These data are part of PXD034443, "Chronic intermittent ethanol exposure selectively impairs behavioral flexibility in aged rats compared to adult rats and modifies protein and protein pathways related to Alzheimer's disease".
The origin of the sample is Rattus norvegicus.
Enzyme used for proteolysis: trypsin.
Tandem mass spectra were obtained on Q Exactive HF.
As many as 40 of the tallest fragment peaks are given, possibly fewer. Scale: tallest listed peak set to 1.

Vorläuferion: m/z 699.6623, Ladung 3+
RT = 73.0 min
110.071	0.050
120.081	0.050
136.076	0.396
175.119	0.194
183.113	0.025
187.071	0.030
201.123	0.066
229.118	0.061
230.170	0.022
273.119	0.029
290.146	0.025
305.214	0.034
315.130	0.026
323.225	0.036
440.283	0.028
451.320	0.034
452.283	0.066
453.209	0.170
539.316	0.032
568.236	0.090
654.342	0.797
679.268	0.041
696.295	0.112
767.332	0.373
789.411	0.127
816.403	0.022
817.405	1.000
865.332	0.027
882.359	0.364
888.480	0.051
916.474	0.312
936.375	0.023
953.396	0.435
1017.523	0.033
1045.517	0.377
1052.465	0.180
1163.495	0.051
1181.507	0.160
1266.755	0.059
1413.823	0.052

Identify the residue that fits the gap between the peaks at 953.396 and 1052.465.
The gap equals 99.069 and corresponds to valine (V), which has a residue mass of 99.068.

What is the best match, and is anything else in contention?
(tmtpro)-FSDYVEVADAQDYDR
Assignment confidence: very strong
Alternatives: n/a

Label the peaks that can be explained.
817.41: b4 | 654.34: b3 | 953.40: y8 | 136.08: immonium Y | 1045.52: b6 | 767.33: y6 | 882.36: y7 | 916.47: b5 | 175.12: y1 | 1052.47: y9 | 453.21: y3 | 1181.51: y10 | 789.41: a4 | 696.30: y5 | 568.24: y4 | 452.28: b1 | 201.12: int(VE-CO) | 229.12: int(VE) | 888.48: a5 | 1163.50: y10-H2O | 120.08: immonium F | 679.27: y5-NH3 | 305.21: intact tag | 1017.52: a6 | 539.32: b2 | 187.07: int(AD) | 273.12: y2-NH3 | 865.33: y7-NH3 | 315.13: int(DAQ) | 290.15: y2 | 936.38: y8-NH3

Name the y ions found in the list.
y1, y2, y3, y4, y5, y6, y7, y8, y9 and y10.

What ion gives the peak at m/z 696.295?
At m/z 696.295 the ion is y5, which denotes the last 5 residues (QDYDR), charge 1+.

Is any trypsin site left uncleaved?
Zero.